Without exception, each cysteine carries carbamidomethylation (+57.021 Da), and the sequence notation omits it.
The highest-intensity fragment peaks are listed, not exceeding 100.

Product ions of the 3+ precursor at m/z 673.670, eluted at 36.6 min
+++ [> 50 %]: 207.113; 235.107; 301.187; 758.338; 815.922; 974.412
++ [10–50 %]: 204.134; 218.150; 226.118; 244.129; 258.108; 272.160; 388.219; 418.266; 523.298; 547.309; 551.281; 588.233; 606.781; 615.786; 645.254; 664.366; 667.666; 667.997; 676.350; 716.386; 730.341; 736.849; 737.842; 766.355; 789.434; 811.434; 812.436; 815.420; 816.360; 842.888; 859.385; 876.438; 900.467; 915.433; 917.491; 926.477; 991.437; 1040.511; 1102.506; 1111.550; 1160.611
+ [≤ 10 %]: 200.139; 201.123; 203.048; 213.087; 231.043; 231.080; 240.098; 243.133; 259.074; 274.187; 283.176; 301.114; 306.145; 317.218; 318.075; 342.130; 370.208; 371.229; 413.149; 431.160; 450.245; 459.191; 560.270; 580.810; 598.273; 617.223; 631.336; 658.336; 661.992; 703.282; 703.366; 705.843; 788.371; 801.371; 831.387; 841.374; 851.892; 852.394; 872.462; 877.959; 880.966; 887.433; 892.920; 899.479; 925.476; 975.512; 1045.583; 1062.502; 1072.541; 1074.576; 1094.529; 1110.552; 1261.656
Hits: {"M(ox)E(-h2o)SLEGLTDKQIEETVAK": "more likely than not"}
Neutral mass: 2017.988 Da
Assigned peaks: 218.150 y2, 317.218 y3, 418.266 y4, 547.309 y5, 676.350 y6, 789.434 y7, 917.491 y8, 1045.583 y9, 523.298 y9²⁺, 1160.611 y10, 580.810 y10²⁺, 1261.656 y11, 631.336 y11²⁺, 716.386 y13²⁺, 880.966 y16²⁺, 259.074 b2, 459.191 b4, 588.233 b5, 645.254 b6, 758.338 b7, 859.385 b8, 974.412 b9, 1102.506 b10, 615.786 b11²⁺, 736.849 b13²⁺, 801.371 b14²⁺, 851.892 b15²⁺, 200.139 y2-H2O, 201.123 y2-NH3, 658.336 y6-H2O, 899.479 y8-H2O, 900.467 y8-NH3, 450.245 y8-H2O²⁺, 841.374 b8-H2O, 606.781 b11-H2O²⁺, 842.888 b15-H2O²⁺, 892.920 b16-NH3²⁺, 231.080 a2, 730.341 a7, 831.387 a8, 667.666 precursor-H2O³⁺, 667.997 precursor-NH3³⁺, 243.133 int. LE, 244.129 int. DK, 272.160 int. GLT, 852.394 b15²⁺ M+1

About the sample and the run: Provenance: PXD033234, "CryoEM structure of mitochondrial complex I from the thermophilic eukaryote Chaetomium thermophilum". The sample derives from Thermochaetoides thermophila. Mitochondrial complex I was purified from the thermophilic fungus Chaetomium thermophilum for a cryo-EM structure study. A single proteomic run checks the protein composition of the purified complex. Experimental condition: material: purified mitochondrial complex I. Enzymatic digestion was performed using trypsin. Instrument used: Orbitrap Fusion Lumos. Fragmentation used: HCD.